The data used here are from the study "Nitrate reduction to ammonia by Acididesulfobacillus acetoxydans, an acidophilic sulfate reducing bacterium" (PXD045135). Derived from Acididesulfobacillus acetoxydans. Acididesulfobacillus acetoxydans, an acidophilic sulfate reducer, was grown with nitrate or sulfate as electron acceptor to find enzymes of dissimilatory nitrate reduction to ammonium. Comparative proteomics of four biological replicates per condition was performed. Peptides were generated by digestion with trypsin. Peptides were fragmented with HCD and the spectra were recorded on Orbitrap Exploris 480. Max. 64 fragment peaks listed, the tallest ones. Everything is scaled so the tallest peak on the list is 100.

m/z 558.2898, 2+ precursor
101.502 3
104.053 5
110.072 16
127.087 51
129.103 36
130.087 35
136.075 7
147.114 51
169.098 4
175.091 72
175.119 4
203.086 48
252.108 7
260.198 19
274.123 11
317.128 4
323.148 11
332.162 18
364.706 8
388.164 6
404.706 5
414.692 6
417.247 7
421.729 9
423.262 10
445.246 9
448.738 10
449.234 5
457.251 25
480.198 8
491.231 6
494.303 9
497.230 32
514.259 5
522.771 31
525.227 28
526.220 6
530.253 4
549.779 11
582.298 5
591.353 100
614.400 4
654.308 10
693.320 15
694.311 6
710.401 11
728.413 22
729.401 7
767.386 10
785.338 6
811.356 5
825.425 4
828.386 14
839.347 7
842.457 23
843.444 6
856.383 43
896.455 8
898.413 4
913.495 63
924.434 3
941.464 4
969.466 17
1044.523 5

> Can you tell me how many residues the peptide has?
Residues: 10.

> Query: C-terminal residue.
Lysine, symbol K.

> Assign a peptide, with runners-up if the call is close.
AMANHPAYLK
Assignment confidence: 99%
Other candidates: none close

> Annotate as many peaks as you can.
591.353 (y5) | 175.091 (a2) | 913.495 (y8) | 147.114 (y1) | 203.086 (b2) | 856.383 (b8) | 129.103 (y1-H2O) | 130.087 (y1-NH3) | 497.230 (a5) | 522.771 (y9++) | 525.227 (b5) | 457.251 (y8++) | 842.457 (y7) | 728.413 (y6) | 260.198 (y2) | 332.162 (int(PAY)) | 969.466 (b9) | 110.072 (imm H) | 693.320 (b7) | 828.386 (a8) | 549.779 (precursor-NH3++) | 323.148 (int(ANH)) | 274.123 (b3) | 423.262 (y3) | 448.738 (y8-NH3++) | 421.729 (y7++) | 494.303 (y4) | 445.246 (int(PAYL)) | 364.706 (y6++) | 136.075 (imm Y) | 839.347 (b8-NH3) | 252.108 (int(NH)) | 388.164 (b4) | 104.053 (imm M) | 514.259 (y9-NH3++) | 941.464 (a9) | 825.425 (y7-NH3) | 317.128 (int(MAN)) | 169.098 (int(PA))

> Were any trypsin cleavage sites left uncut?
Missed cleavages: none.

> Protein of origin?
Alkylhydroperoxidase AhpD core domain protein (DEACI_0535, A0A8S0VW17), residues 36 to 45.

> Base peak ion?
Peak m/z 591.353 -> y5: the last 5 residues (PAYLK), charge 1+.

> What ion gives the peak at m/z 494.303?
m/z 494.303 = y4; the last 4 residues (AYLK), charge 1+.